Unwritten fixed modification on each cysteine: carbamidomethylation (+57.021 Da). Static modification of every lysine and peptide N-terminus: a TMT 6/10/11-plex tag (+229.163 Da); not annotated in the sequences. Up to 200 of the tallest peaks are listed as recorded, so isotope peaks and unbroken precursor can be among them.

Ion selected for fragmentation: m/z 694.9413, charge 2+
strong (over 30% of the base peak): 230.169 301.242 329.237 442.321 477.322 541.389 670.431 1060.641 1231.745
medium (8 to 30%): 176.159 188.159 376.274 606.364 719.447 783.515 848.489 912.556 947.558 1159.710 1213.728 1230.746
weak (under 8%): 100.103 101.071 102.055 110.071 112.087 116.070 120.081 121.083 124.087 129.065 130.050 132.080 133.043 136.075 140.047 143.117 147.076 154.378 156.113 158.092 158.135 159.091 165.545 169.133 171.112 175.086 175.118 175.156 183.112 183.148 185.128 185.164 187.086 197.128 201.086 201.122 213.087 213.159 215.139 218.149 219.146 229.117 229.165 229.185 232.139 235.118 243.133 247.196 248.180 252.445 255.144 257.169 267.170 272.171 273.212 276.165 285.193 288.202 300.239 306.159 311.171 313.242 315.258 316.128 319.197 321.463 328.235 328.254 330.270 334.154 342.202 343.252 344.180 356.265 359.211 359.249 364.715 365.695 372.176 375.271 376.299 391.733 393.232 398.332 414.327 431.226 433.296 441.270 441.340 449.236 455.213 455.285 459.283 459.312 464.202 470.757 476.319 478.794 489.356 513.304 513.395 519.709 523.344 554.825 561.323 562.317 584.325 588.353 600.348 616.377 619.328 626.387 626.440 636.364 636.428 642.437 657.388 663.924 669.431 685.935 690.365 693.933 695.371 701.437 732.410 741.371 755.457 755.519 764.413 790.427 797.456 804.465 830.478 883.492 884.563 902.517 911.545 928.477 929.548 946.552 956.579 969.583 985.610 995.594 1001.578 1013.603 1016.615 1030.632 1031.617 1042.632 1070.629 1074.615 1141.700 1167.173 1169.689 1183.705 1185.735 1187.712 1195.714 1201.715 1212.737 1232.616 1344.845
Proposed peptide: VLVELETK
P(correct): 99%
PTMs: only the fixed ones | Formula: C58[13C]8H115N11[15N]2O18 | Theoretical neutral mass: 1387.8692 Da | Bonds covered: 7 of 7 | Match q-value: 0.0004 | Protein match: C2 domain-containing protein (NEMVEDRAFT_v1g50268, A7SHC0) | Protein positions: 340-347 | Neutral mass: 1387.868 Da | Residues the ladder does not order: none
Identified fragments: 102.06 = imm. E, 185.16 = int LV-CO, 201.12 = int VE-CO, 213.16 = int LV, 215.14 = int EL-CO, 229.12 = int VE, 230.17 = whole tag, 243.13 = int EL, 301.24 = a1, 329.24 = b1, 342.20 = int LVE, 344.18 = int LET, 359.25 = y1-NH3, 372.18 = int ELE, 376.27 = y1, 414.33 = a2, 442.32 = b2, 455.29 = int LVEL, 459.31 = y2-H2O, 477.32 = y2, 513.40 = a3, 541.39 = b3, 588.35 = y3-H2O, 606.36 = y3, 642.44 = a4, 670.43 = b4, 685.94 = precursor-H2O^2+, 701.44 = y4-H2O, 719.45 = y4, 755.52 = a5, 783.52 = b5, 830.48 = y5-H2O, 848.49 = y5, 884.56 = a6, 912.56 = b6, 929.55 = y6-H2O, 947.56 = y6, 985.61 = a7, 995.59 = b7-H2O, 1013.60 = b7, 1042.63 = y7-H2O, 1060.64 = y7

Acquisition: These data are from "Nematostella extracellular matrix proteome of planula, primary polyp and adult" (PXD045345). Derived from Nematostella vectensis. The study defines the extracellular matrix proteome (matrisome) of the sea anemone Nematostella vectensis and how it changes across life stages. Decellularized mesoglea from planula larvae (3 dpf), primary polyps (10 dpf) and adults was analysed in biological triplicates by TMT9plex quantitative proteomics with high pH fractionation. The peptides come from proteins digested with trypsin. The measurements were made on Q Exactive.